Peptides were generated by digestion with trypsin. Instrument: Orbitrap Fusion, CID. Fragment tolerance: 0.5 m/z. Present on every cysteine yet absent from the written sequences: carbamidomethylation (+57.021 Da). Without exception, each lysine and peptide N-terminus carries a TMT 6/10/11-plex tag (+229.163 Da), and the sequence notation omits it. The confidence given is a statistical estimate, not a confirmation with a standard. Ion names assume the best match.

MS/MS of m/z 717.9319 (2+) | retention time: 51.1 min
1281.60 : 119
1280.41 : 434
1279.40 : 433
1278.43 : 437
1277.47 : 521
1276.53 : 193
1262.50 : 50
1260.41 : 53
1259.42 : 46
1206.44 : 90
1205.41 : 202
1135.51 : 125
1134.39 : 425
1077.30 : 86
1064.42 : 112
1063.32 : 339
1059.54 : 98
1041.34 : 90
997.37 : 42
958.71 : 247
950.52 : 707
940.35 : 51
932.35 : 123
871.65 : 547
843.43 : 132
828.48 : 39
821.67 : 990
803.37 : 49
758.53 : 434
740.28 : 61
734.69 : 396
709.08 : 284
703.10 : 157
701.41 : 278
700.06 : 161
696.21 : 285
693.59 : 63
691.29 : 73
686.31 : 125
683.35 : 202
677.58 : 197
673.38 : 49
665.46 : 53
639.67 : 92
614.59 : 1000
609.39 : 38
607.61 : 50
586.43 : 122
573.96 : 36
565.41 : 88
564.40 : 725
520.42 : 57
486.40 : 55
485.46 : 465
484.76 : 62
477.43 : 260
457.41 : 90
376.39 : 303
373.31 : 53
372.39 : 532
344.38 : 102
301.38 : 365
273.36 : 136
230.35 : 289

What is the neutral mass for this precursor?
1433.849 Da, found by subtracting 1.00728 from the m/z and multiplying the difference by 2.

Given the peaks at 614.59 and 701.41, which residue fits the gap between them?
The gap amounts to 86.82; the matching residue is serine (S) at residue mass 87.03.

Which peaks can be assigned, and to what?
273.36,a1
301.38,b1
344.38,a2
372.39,b2
373.31,b2 isotope
376.39,y1
457.41,a3
477.43,y2
485.46,b3
486.40,b3 isotope
564.40,y3
565.41,y3 isotope
586.43,a4
614.59,b4
673.38,a5
677.58,y4
701.41,b5
709.08,prec-H2O^2+
734.69,y5
758.53,b6
821.67,y6
871.65,b7
950.52,y7
958.71,b8
1059.54,b9

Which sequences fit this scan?
AALESGISTK
Reliability: very strong, 99%

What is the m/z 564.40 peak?
The identity of the m/z 564.40 peak is y3: the last 3 residues (STK), charge 1+.

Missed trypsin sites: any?
The peptide contains none.